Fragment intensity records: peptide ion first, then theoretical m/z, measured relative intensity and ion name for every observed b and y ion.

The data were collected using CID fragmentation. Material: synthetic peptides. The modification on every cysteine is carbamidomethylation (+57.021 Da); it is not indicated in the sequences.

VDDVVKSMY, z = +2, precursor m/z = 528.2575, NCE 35
1. 182.081 | 0.29 (y1)
2. 215.103 | 0.27 (b2)
3. 313.122 | 0.06 (y2)
4. 314.162 | 0.04 (y5++)
5. 330.130 | 0.37 (b3)
6. 400.154 | 0.13 (y3)
7. 421.210 | 0.09 (y7++)
8. 429.198 | 0.50 (b4)
9. 437.721 | 0.04 (b8++)
10. 627.317 | 1.00 (y5)
11. 656.361 | 0.04 (b6)
12. 726.385 | 0.19 (y6)
13. 743.393 | 0.06 (b7)
14. 841.412 | 0.69 (y7)
15. 874.434 | 0.64 (b8)
16. 956.439 | 0.10 (y8)

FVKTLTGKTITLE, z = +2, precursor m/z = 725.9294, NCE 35
1. 247.144 | 0.06 (b2)
2. 261.145 | 0.07 (y2)
3. 352.713 | 0.01 (y6++)
4. 362.192 | 0.10 (y3)
5. 374.224 | 0.01 (b7++)
6. 375.239 | 0.09 (b3)
7. 381.224 | 0.01 (y7++)
8. 431.748 | 0.01 (y8++)
9. 438.271 | 0.02 (b8++)
10. 475.276 | 0.04 (y4)
11. 476.287 | 0.16 (b4)
12. 488.795 | 0.05 (b9++)
13. 538.814 | 0.04 (y10++)
14. 545.337 | 0.13 (b10++)
15. 576.324 | 0.12 (y5)
16. 589.371 | 0.36 (b5)
17. 595.861 | 0.35 (b11++)
18. 602.861 | 1.00 (y11++)
19. 652.395 | 0.81 (y12++)
20. 690.419 | 0.39 (b6)
21. 704.419 | 0.32 (y6)
22. 747.440 | 0.07 (b7)
23. 761.440 | 0.43 (y7)
24. 862.488 | 0.61 (y8)
25. 875.535 | 0.17 (b8)
26. 975.572 | 0.35 (y9)
27. 976.583 | 0.21 (b9)
28. 1076.620 | 0.55 (y10)
29. 1089.667 | 0.39 (b10)
30. 1190.714 | 0.19 (b11)
31. 1204.715 | 0.10 (y11)
32. 1303.783 | 0.03 (y12)

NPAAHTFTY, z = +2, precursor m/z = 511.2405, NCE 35
1. 182.081 | 0.73 (y1)
2. 212.103 | 0.16 (b2)
3. 283.140 | 1.00 (b3)
4. 354.177 | 0.04 (b4)
5. 370.180 | 0.04 (b7++)
6. 405.693 | 0.07 (y7++)
7. 420.704 | 0.99 (b8++)
8. 430.197 | 0.06 (y3)
9. 454.219 | 0.65 (y8++)
10. 491.236 | 0.13 (b5)
11. 531.245 | 0.05 (y4)
12. 592.284 | 0.10 (b6)
13. 668.304 | 0.09 (y5)
14. 739.352 | 0.93 (b7)
15. 810.378 | 0.21 (y7)
16. 840.400 | 1.00 (b8)
17. 907.431 | 0.02 (y8)

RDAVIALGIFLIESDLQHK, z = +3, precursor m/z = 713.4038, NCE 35
1. 272.135 | 0.01 (b2)
2. 284.172 | 0.10 (y2)
3. 313.685 | 0.04 (b6++)
4. 343.172 | 0.01 (b3)
5. 364.190 | 0.03 (y6++)
6. 370.227 | 0.05 (b7++)
7. 398.737 | 0.23 (b8++)
8. 412.230 | 0.06 (y3)
9. 428.712 | 0.03 (y7++)
10. 442.241 | 0.07 (b4)
11. 455.279 | 0.53 (b9++)
12. 485.254 | 0.19 (y8++)
13. 525.314 | 0.33 (y4)
14. 528.814 | 0.74 (b10++)
15. 541.796 | 0.11 (y9++)
16. 555.325 | 0.15 (b5)
17. 585.356 | 0.40 (b11++)
18. 615.330 | 0.11 (y10++)
19. 626.362 | 0.24 (b6)
20. 640.341 | 0.24 (y5)
21. 641.898 | 0.10 (b12++)
22. 671.872 | 0.04 (y11++)
23. 700.383 | 0.06 (y12++)
24. 727.373 | 0.54 (y6)
25. 739.446 | 0.27 (b7)
26. 749.935 | 0.02 (b14++)
27. 756.925 | 0.02 (y13++)
28. 792.443 | 0.01 (y14++)
29. 796.468 | 0.79 (b8)
30. 807.448 | 0.12 (b15++)
31. 848.985 | 0.01 (y15++)
32. 856.416 | 1.00 (y7)
33. 863.991 | 0.03 (b16++)
34. 898.519 | 0.04 (y16++)
35. 909.552 | 0.93 (b9)
36. 928.020 | 0.02 (b17++)
37. 934.038 | 0.04 (y17++)
38. 969.500 | 0.91 (y8)
39. 991.552 | 0.03 (y18++)
40. 996.549 | 0.37 (b18++)
41. 1056.620 | 0.55 (b10)
42. 1082.584 | 0.35 (y9)
43. 1169.704 | 0.33 (b11)
44. 1229.652 | 0.22 (y10)
45. 1282.788 | 0.06 (b12)
46. 1399.758 | 0.03 (y12)
47. 1411.831 | 0.02 (b13)

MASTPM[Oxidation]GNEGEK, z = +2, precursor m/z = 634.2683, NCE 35
1. 203.085 | 0.07 (b2)
2. 290.117 | 0.03 (b3)
3. 333.177 | 0.03 (y3)
4. 391.165 | 0.08 (b4)
5. 439.190 | 0.35 (y8++)
6. 462.219 | 0.04 (y4)
7. 489.713 | 0.10 (y9++)
8. 533.229 | 0.15 (y10++)
9. 568.748 | 0.08 (y11++)
10. 576.262 | 0.02 (y5)
11. 780.319 | 0.03 (y7)
12. 877.372 | 1.00 (y8)
13. 935.360 | 0.02 (b9)
14. 978.420 | 0.13 (y9)
15. 1065.452 | 0.20 (y10)
16. 1121.424 | 0.03 (b11)
17. 1136.489 | 0.03 (y11)

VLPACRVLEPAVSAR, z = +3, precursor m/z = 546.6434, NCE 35
1. 213.160 | 0.07 (b2)
2. 300.677 | 0.05 (y6++)
3. 455.271 | 0.04 (b8++)
4. 519.792 | 0.09 (b9++)
5. 600.346 | 0.07 (y6)
6. 713.385 | 1.00 (y13++)
7. 729.389 | 0.02 (y7)